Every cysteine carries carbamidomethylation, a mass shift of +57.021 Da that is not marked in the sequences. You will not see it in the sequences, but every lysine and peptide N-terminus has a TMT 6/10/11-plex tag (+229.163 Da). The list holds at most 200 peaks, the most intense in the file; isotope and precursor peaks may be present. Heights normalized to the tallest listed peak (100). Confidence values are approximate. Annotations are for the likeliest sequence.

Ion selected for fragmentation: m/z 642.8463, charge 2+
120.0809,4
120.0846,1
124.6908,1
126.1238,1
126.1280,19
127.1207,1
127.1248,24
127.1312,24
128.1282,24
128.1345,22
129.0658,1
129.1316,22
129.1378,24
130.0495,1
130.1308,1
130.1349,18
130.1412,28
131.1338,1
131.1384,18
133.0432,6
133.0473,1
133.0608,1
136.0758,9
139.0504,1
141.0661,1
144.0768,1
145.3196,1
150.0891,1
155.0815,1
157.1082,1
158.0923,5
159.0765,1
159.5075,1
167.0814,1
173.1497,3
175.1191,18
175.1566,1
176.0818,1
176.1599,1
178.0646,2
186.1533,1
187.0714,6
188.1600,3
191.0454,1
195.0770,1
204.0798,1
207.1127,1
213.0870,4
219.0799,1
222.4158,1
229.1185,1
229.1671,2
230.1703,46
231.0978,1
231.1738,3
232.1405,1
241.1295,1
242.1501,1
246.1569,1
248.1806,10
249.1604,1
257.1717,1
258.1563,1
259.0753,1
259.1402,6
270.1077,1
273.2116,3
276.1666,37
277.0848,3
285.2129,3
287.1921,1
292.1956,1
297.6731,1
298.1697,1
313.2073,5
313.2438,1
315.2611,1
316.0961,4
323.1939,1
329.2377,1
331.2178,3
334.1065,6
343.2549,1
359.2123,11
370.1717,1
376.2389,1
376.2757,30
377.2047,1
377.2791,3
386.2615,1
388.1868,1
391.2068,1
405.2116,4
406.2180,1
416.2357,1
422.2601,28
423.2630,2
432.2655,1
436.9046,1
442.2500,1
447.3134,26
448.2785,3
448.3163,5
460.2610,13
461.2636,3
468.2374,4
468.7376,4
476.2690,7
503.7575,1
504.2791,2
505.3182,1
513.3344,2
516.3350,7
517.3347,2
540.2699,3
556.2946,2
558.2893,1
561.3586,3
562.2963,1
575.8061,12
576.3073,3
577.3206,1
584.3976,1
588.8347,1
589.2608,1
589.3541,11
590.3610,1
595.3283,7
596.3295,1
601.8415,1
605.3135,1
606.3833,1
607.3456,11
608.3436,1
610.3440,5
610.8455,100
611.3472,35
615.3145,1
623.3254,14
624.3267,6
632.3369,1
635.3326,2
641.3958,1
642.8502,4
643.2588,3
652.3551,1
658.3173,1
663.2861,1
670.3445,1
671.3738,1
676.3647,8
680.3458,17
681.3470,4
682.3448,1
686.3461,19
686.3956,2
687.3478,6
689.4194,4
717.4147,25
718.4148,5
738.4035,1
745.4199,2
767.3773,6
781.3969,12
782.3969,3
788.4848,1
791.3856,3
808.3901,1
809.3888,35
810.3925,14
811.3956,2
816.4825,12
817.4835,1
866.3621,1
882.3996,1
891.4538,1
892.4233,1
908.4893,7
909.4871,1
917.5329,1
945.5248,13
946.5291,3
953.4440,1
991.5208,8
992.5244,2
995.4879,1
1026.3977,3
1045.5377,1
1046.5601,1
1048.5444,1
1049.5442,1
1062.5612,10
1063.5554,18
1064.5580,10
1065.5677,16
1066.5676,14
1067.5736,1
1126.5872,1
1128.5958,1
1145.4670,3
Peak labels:
- y1 +R, 175.1191
- y2 +T, 276.1666
- y3 +E, 405.2116
- y4 +V, 504.2791
- y5 +Q, 632.3369
- y6 +L, 745.4199
- y7 +Y, 908.4893
- b1 +M[Oxidation], 377.2047
- b2 +Y, 540.2699
- y1-H2O, 157.1082
- y1-NH3, 158.0923
- y2-H2O, 258.1563
- y2-NH3, 259.1402
- y3-NH3, 388.1868
- y5-NH3, 615.3145
- y7-NH3, 891.4538
- b2-CH4SO, 476.2690
- b3-CH4SO, 589.3541
- b4-CH4SO, 717.4147
- b5-CH4SO, 816.4825
- b6-CH4SO, 945.5248
- b6-H2O, 991.5208
- parent-CH4SO 2+, 610.8455
- imm(Y), 136.0758
- cleaved tag, 230.1703
- reporter, 126.1238
- reporter, 126.1280
- reporter, 127.1207
- reporter, 127.1248
- reporter, 127.1312
- reporter, 128.1282
- reporter, 128.1345
- reporter, 129.1316
- reporter, 129.1378
- reporter, 130.1308
- reporter, 130.1349
- reporter, 130.1412
- reporter, 131.1338
- reporter, 131.1384
- cleaved tag iso1, 231.1738
- y3 iso1, 406.2180
- b3-CH4SO iso1, 590.3610
- parent-CH4SO 2+ iso1, 611.3472
- b4-CH4SO iso1, 718.4148
- b5-CH4SO iso1, 817.4835
- y7 iso1, 909.4871
- b6-CH4SO iso1, 946.5291
- b6-H2O iso1, 992.5244
Top hit: M[Oxidation]YLQVETR
Confidence: near certain, 99%
Chemical formula: C53[13C]4H94N13[15N]O17S
Precursor error: +2.6 ppm
Cleavages seen: 7 of 7
Protein: Cytochrome b-245 chaperone 1 (CYBC1, Q9BQA9)
Residues: 1-8
Organism: Homo sapiens
Precursor neutral mass: 1283.678 Da

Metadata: The biological material was derived from Homo sapiens. Cryo-pulverized tissue lysed in 8 M urea, reduced, alkylated, LysC/trypsin digested, TMT 10-plex labelled, high-pH reversed-phase fractionated (24 fractions), nanoLC C18 50 cm, 180 min gradient, Q Exactive DDA HCD. The sample: material: lung tissue; clinical group: never-smoker lung adenocarcinoma without EGFR or ALK alteration; extract: tryptic peptides, high-pH reversed-phase fraction, global proteome; fraction: 15. The digest was prepared with trypsin. Acquisition: HCD on Q Exactive.